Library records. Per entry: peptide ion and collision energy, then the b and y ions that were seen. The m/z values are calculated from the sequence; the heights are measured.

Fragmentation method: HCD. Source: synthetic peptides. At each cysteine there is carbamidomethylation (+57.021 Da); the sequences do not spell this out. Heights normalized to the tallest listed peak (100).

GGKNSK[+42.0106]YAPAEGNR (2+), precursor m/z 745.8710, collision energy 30
175.1190 5 y1
243.1452 13 b3
346.1833 20 y3
357.1881 20 b4
444.2201 11 b5
475.2259 6 y4
546.2631 4 y5
614.3256 21 b6
624.8020 1 y11^2+
643.3158 100 y6
688.8495 21 y12^2+
714.3529 68 y7
717.3602 5 y13^2+
777.3890 19 b7
848.4261 28 b8
877.4163 78 y8
1016.5160 1 b10
1047.5217 28 y9
1134.5538 48 y10
1145.5586 6 b11
1248.5967 38 y11
1316.6229 1 b13

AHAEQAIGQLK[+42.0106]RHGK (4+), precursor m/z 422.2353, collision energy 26
147.1128 1 y1
204.1343 3 y2
209.1033 7 b2
269.1244 5 b5^2+
280.1404 5 b3
304.6430 2 b6^2+
322.5262 2 y8^3+
360.2209 3 y9^3+
390.7456 4 y6^2+
409.1830 7 b4
454.7749 4 y7^2+
483.2856 100 y8^2+
497.2943 3 y4
537.2416 16 b5
539.8276 45 y9^2+
575.3462 19 y10^2+
608.2787 24 b6
667.3998 3 y5
780.4839 3 y6

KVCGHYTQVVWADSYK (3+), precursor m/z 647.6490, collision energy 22
423.7000 15 b7^2+
434.7136 8 y7^2+
487.7293 46 b8^2+
537.2635 100 b9^2+
582.2817 15 b5
583.2722 23 y5
586.7977 85 b10^2+
598.8010 8 y10^2+
679.8373 15 b11^2+
680.3326 15 y11^2+
769.3515 77 y6
772.8694 15 b13^2+
857.3881 15 y14^2+
868.4199 62 y7
906.9223 23 y15^2+
967.4883 23 y8
1095.5470 15 y9

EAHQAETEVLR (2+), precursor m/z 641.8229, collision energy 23
175.1190 4 y1
288.2030 1 y2
338.1459 20 b3
387.2714 3 y3
466.2045 15 b4
516.3140 2 y4
537.2416 7 b5
541.7831 100 y9^2+
577.3016 15 y10^2+
617.3617 8 y5
666.2842 5 b6
746.4043 12 y6
817.4414 35 y7
896.3745 4 b8
945.5000 28 y8
995.4429 2 b9
1082.5588 2 y9
1108.5270 3 b10

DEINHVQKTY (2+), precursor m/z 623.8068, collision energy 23
182.0812 6 y1
245.0768 15 b2
283.1288 34 y2
358.1609 5 b3
411.2238 15 y3
445.2299 5 y7^2+
472.2038 2 b4
482.7460 10 b8^2+
501.7720 15 y8^2+
533.2698 100 b9^2+
539.2824 8 y4
566.2933 10 y9^2+
609.2627 6 b5
638.3508 4 y5
708.3311 8 b6
775.4097 3 y6
836.3897 10 b7
889.4526 4 y7
964.4847 13 b8
1002.5367 1 y8

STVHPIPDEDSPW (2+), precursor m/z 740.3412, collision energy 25
205.0972 10 y1
302.1499 100 y2
389.1819 7 y3
425.2143 7 b4
546.2538 2 b10^2+
589.7698 4 b11^2+
635.3511 20 b6
638.2962 8 b12^2+
845.3312 8 y7
847.4308 3 b8
976.4734 5 b9
1055.4680 2 y9
1091.5004 8 b10
1178.5323 67 b11

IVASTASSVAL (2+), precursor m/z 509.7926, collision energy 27
132.1019 100 y1
203.1390 97 y2
213.1598 35 b2
284.1969 6 b3
371.2289 5 b4
543.3137 11 b6
630.3457 10 b7
717.3777 22 b8
816.4462 14 b9
887.4833 28 b10

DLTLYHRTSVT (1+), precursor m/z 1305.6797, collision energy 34
229.1183 5 b2
330.1660 20 b3
443.2500 14 b4
563.3148 16 y5
606.3134 9 b5
700.3737 17 y6
743.3723 18 b6
863.4370 10 y7
899.4734 28 b7
976.5211 6 y8
1000.5211 5 b8
1077.5687 4 y9
1087.5531 10 b9
1186.6215 31 b10
1190.6528 100 y10

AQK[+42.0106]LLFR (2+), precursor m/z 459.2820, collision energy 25
175.1190 6 y1
200.1030 33 b2
322.1874 24 y2
359.7342 13 y5^2+
370.2085 32 b3
423.7634 14 y6^2+
435.2714 27 y3
483.2926 7 b4
548.3555 51 y4
596.3766 3 b5
718.4610 100 y5

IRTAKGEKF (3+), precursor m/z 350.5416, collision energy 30
166.0863 86 y1
186.1237 7 b3^2+
240.6263 3 y4^2+
270.1924 38 b2
294.1812 60 y2
304.6738 7 y5^2+
314.2005 16 b6^2+
340.1923 5 y6^2+
371.2401 65 b3
378.7218 29 b7^2+
423.2238 5 y3
442.2773 100 b4
442.7693 73 b8^2+
468.7667 15 y8^2+
480.2453 63 y4
570.3722 34 b5
608.3402 15 y5
627.3937 12 b6
756.4363 49 b7

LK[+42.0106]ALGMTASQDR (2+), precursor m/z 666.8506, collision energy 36
175.1190 22 y1
284.1969 63 b2
290.1459 5 y2
355.2340 51 b3
505.2365 8 y4
576.2736 12 y5
610.3086 2 y11^2+
677.3213 21 y6
808.3618 14 y7
865.3832 73 y8
978.4673 48 y9
1049.5044 100 y10
1219.6100 2 y11

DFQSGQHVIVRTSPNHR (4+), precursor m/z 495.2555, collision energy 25
175.1190 3 y1
263.1026 18 b2
391.1612 5 b3
439.2496 3 y11^3+
500.9429 15 y13^3+
529.9536 100 y14^3+
540.3071 10 y9^2+
572.6398 76 y15^3+
589.8412 6 y10^2+
610.3056 2 y5
621.6626 2 y16^3+
658.3707 6 y11^2+
750.9108 3 y13^2+
794.4268 2 y14^2+

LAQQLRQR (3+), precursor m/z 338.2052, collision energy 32
175.1190 31 y1
185.1284 4 b2
230.1430 1 y3^2+
286.6850 2 y4^2+
303.1775 12 y2
350.7143 5 y5^2+
414.7436 30 y6^2+
450.2621 100 y7^2+
572.3627 3 y4
700.4213 3 y5

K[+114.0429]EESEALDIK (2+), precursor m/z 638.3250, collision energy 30
147.1128 45 y1
260.1969 80 y2
372.1878 28 b2
375.2238 30 y3
488.3079 12 y4
501.2303 17 b3
559.3450 18 y5
588.2624 5 b4
688.3876 13 y6
717.3050 11 b5
775.4196 39 y7
788.3421 15 b6
901.4261 12 b7
904.4622 100 y8
1016.4531 46 b8
1033.5048 42 y9
1129.5371 12 b9